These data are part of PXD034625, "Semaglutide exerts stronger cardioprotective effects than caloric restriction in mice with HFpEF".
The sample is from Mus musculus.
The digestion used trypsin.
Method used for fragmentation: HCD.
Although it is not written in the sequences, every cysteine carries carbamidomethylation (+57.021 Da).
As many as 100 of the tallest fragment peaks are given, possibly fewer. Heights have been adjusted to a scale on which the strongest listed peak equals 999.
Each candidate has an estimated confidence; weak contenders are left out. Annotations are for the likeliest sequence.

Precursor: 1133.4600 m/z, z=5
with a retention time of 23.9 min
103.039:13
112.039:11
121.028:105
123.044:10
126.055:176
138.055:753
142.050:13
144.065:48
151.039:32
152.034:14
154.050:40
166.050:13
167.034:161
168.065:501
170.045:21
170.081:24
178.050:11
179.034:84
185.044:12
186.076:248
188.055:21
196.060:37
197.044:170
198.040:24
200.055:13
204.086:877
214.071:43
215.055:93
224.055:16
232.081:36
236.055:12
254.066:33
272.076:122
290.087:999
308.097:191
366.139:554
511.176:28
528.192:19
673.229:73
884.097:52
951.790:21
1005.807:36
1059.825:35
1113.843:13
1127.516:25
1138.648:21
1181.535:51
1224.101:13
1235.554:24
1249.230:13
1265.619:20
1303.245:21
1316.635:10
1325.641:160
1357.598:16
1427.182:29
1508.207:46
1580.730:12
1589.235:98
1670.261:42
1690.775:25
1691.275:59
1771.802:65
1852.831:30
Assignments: nothing assigned
Best match: unknown
Observed mass: 5662.264 Da